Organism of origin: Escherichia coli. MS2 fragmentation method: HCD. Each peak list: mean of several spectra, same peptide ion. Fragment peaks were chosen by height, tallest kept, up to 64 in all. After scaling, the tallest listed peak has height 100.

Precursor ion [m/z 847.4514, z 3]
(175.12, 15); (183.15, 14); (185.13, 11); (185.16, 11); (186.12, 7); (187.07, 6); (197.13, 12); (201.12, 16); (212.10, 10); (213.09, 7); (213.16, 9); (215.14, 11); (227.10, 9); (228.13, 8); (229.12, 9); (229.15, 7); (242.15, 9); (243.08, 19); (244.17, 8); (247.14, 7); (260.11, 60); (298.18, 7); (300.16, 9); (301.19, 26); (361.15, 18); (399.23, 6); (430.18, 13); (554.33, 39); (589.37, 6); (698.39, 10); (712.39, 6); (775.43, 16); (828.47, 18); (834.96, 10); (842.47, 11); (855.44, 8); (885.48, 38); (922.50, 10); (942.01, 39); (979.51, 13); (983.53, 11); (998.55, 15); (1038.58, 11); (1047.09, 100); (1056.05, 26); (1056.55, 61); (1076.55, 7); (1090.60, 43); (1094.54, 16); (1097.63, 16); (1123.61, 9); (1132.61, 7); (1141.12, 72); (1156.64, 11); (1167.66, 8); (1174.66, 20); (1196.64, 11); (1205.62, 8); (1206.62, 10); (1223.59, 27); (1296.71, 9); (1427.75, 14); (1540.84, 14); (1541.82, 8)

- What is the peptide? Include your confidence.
  MQTSPLLTQLMEALRC[+57.0215]LPGVGPK, probability 99%

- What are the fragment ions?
  AL internal (185.13); LT-H2O internal (197.13); LT internal (215.14); QL internal (242.15); b2-NH3 (243.08); y2 (244.17); b2 (260.11); SPL internal (298.18); y3 (301.19); b3 (361.15); TSPL internal (399.23); b4-H2O (430.18); y6 (554.33); y15^2 (834.96); b8-NH3 (855.44); y16^2 (885.48); y17^2 (942.01); y18^2 (998.55); y19-NH3^2 (1038.58); y19^2 (1047.09); y20^2 (1090.60); y21-NH3^2 (1132.61); y21^2 (1141.12); y11 (1167.66); y22-NH3^2 (1196.64); y12 (1296.71); y13 (1427.75); y14 (1540.84); y14 iso1 (1541.82)

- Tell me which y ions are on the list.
  y2, y3, y6, y11, y12, y13, y14, y15, y16, y17, y18, y19, y20 and y21.

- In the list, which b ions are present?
  b2 and b3.